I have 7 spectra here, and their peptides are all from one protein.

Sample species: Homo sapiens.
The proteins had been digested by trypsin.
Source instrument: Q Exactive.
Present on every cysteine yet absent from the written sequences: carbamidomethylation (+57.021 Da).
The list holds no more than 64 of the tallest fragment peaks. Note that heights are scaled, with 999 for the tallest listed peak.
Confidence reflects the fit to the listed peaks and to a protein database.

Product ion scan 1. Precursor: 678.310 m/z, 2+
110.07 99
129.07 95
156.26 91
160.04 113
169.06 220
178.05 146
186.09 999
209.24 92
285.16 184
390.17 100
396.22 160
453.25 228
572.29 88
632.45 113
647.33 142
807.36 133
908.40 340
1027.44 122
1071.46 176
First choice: GQVYTCGHGPGGR(+10) (99%)
Ions assigned: 110.07 is H immonium | 169.06 is b2-NH3 | 186.09 is b2 | 285.16 is b3 | 396.22 is y4 | 453.25 is y5 | 647.33 is y7 | 807.36 is y8 | 908.40 is y9 | 1071.46 is y10

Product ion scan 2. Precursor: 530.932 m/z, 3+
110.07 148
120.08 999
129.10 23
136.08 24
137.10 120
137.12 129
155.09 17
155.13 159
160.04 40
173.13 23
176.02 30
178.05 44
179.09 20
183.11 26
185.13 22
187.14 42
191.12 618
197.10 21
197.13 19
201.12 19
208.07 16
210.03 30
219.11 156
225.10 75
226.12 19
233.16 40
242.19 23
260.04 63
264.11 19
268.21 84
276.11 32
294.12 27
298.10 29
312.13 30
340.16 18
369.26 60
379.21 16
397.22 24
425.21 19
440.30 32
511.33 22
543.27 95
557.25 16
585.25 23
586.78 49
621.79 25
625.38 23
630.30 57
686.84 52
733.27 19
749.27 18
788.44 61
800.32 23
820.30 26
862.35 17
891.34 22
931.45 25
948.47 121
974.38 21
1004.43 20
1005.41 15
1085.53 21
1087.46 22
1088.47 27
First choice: AFLSSHCYNAATIK(+8) (99%)
Ions assigned: 110.07 is H immonium | 120.08 is F immonium | 136.08 is Y immonium | 137.12 is y1-H2O | 155.13 is y1 | 173.13 is internal LS-CO | 183.11 is internal LS-H2O | 191.12 is a2 | 197.10 is internal SH-CO | 201.12 is internal LS | 219.11 is b2 | 225.10 is internal SH | 268.21 is y2 | 294.12 is internal SSH-H2O | 298.10 is internal HC | 312.13 is internal SSH | 369.26 is y3 | 425.21 is internal LSSH | 440.30 is y4 | 511.33 is y5 | 543.27 is y9++ | 586.78 is y10++ | 621.79 is y11-NH3++ | 625.38 is y6 | 630.30 is y11++ | 686.84 is y12++ | 788.44 is y7 | 931.45 is y8-NH3 | 948.47 is y8 | 1085.53 is y9

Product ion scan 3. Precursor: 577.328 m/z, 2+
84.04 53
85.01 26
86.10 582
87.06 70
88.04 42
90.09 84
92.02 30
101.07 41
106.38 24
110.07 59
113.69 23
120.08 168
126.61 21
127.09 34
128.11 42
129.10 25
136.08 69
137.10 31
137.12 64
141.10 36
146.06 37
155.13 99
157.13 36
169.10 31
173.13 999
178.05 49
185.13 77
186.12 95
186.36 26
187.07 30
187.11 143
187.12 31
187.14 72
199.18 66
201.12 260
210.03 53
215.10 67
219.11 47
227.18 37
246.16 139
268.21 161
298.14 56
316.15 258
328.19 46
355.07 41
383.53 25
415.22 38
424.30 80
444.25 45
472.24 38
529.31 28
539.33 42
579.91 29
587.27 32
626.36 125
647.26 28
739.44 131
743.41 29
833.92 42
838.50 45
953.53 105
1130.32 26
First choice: SLDVLSDGVLK(+8) (90%)
Ions assigned: 86.10 is L/I immonium | 88.04 is D immonium | 137.12 is y1-H2O | 155.13 is y1 | 173.13 is a2 | 187.11 is internal DV-CO | 201.12 is b2 | 215.10 is internal DV | 268.21 is y2 | 298.14 is b3-H2O | 316.15 is b3 | 328.19 is internal LDV | 415.22 is b4 | 424.30 is y4 | 539.33 is y5 | 626.36 is y6 | 739.44 is y7 | 838.50 is y8 | 953.53 is y9

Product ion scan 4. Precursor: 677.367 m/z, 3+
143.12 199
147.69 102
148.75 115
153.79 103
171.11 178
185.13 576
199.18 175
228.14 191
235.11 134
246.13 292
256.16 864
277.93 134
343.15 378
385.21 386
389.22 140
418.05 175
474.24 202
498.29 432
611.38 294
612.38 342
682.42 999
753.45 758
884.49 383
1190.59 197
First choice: LSCLQFIGLNMAALLEAR(+10) (99%)
Ions assigned: 143.12 is internal IG-CO | 171.11 is internal IG | 185.13 is y1 | 228.14 is internal LN | 256.16 is y2 | 343.15 is b3-H2O | 385.21 is y3 | 474.24 is b4 | 498.29 is y4 | 611.38 is y5 | 682.42 is y6 | 753.45 is y7 | 884.49 is y8

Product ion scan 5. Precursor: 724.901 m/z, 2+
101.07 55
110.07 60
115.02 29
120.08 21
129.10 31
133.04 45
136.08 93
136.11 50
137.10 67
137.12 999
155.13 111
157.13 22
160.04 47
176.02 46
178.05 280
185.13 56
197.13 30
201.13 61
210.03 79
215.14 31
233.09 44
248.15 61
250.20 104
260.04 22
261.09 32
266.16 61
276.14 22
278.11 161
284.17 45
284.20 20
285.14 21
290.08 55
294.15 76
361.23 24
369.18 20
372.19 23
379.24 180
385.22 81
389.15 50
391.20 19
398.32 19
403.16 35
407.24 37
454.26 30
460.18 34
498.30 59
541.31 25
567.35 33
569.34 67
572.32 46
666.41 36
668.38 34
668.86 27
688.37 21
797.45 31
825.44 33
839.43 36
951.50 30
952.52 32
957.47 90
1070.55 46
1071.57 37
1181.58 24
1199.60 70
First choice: LK(+8)EICEVALTEK(+8) (99%)
Ions assigned: 133.04 is C(cam) immonium | 137.12 is y1-H2O | 155.13 is y1 | 250.20 is b2 | 266.16 is y2-H2O | 284.17 is y2 | 284.20 is internal VAL | 361.23 is b3-H2O | 379.24 is b3 | 385.22 is y3 | 389.15 is internal CEV | 391.20 is b6++ | 403.16 is internal EIC | 460.18 is internal CEVA | 498.30 is y4 | 569.34 is y5 | 797.45 is y7 | 951.50 is b8 | 957.47 is y8 | 1070.55 is y9 | 1181.58 is y10-H2O | 1199.60 is y10

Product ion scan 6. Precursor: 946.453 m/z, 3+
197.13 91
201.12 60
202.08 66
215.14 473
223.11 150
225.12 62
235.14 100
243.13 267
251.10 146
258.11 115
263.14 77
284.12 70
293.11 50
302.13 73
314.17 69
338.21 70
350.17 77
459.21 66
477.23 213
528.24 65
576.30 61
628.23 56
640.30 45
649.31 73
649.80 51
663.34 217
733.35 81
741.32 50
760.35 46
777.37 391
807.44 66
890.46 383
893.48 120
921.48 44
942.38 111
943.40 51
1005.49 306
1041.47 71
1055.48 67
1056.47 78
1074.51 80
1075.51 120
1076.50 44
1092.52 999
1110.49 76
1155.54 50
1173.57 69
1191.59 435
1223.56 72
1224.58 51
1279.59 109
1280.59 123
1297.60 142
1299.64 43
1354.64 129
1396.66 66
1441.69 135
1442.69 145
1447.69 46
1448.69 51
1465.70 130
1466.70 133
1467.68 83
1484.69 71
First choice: EILSNLHNSSSDVSYVSDINSVYER(+10) (99%)
Ions assigned: 201.12 is internal LS | 202.08 is internal SN | 215.14 is a2 | 223.11 is internal SY-CO | 225.12 is b2-H2O | 235.14 is internal YV-CO | 243.13 is b2 | 251.10 is internal SY | 263.14 is internal YV | 284.12 is internal SDV-H2O | 293.11 is internal YE | 302.13 is internal SDV | 314.17 is y2 | 338.21 is b3-H2O | 350.17 is internal VSY | 477.23 is y3 | 576.30 is y4 | 640.30 is b12-H2O++ | 649.31 is b12++ | 663.34 is y5 | 733.35 is b14-H2O++ | 760.35 is y6-NH3 | 777.37 is y6 | 807.44 is b7 | 890.46 is y7 | 893.48 is a8 | 921.48 is b8 | 1005.49 is y8 | 1074.51 is y9-H2O | 1092.52 is y9 | 1173.57 is y10-H2O | 1191.59 is y10 | 1279.59 is b12-H2O | 1280.59 is b12-NH3 | 1297.60 is b12 | 1354.64 is y11 | 1396.66 is b13 | 1441.69 is y12 | 1442.69 is y12 13C | 1465.70 is b14-H2O | 1466.70 is b14-H2O 13C

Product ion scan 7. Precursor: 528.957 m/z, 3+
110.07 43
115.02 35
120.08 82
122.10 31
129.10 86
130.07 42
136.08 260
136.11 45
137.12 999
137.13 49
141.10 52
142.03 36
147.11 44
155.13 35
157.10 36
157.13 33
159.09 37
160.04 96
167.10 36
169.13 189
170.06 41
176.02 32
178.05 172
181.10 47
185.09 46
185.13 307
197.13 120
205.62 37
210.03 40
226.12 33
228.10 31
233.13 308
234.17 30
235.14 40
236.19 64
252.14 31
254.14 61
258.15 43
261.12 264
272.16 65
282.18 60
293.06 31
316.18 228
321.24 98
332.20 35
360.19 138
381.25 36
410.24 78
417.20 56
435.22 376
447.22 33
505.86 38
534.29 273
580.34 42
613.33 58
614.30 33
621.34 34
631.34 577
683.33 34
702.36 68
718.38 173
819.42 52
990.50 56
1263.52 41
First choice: VK(+8)PYVNGTSPVYSR(+10) (99%)
Ions assigned: 136.08 is Y immonium | 185.13 is y1 | 236.19 is b2 | 272.16 is y2 | 316.18 is y5++ | 360.19 is internal PYV | 435.22 is y3 | 447.22 is internal SPVY | 534.29 is y4 | 613.33 is y5-H2O | 631.34 is y5 | 718.38 is y6 | 819.42 is y7 | 990.50 is y9

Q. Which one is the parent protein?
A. Inhibitor of Bruton tyrosine kinase (IBTK, Q9P2D0).

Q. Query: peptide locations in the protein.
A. AFLSSHCYNAATIK (35-48), GQVYTCGHGPGGR (196-208), EILSNLHNSSSDVSYVSDINSVYER (476-500), LKEICEVALTEK (859-870), LSCLQFIGLNMAALLEAR (893-910), SLDVLSDGVLK (911-921), VKPYVNGTSPVYSR (1061-1074).

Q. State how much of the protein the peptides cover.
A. Covered residues: 107/1353 (8%).